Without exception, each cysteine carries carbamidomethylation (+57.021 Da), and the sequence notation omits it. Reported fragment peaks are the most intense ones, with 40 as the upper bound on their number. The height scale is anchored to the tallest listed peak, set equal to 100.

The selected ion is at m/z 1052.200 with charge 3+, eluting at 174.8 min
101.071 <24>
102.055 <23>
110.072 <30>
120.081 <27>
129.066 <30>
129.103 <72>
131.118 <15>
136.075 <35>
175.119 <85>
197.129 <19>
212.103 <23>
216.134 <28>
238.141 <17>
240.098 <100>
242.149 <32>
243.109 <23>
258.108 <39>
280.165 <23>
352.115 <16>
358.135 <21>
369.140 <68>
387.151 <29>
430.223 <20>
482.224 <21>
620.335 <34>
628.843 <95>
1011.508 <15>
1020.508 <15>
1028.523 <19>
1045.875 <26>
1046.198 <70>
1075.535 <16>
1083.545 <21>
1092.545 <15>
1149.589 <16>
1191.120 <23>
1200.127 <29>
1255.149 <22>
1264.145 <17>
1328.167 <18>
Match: EQELQQTLQ[Deamidated]QEQSVLDQLRGEAEAARR, probability 0.60; EQELQQ[Deamidated]TLQQEQSVLDQLRGEAEAARR, probability 0.10; EQELQQTLQQEQ[Deamidated]SVLDQLRGEAEAARR, probability 0.05; EQELQQTLQQ[Deamidated]EQSVLDQLRGEAEAARR, probability 0.05
These differ only in where the modification sits.
Organism: Homo sapiens
Observed mass: 3153.578 Da
Marked peaks for the leading candidate:
175.119 → y1
430.223 → y8^2
628.843 → y11^2
1028.523 → y18^2
1149.589 → y20^2
1264.145 → y22^2
1328.167 → y23^2
258.108 → b2
387.151 → b3
620.335 → y11-NH3^2
1191.120 → y21-H2O^2
1255.149 → y22-H2O^2
240.098 → b2-H2O
369.140 → b3-H2O
482.224 → b4-H2O
102.055 → a1
1046.198 → precursor-H2O^3
242.149 → int LQ
101.071 → Q immonium

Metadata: The biological source of the sample is Homo sapiens. Sample conditions: material: peripheral blood mononuclear cells; treatment: inflammatory stimulation plus dexamethasone; extract: nuclear proteins; method: Q Exactive LC-MS/MS. Digestion was done with trypsin. Fragmentation was carried out by HCD.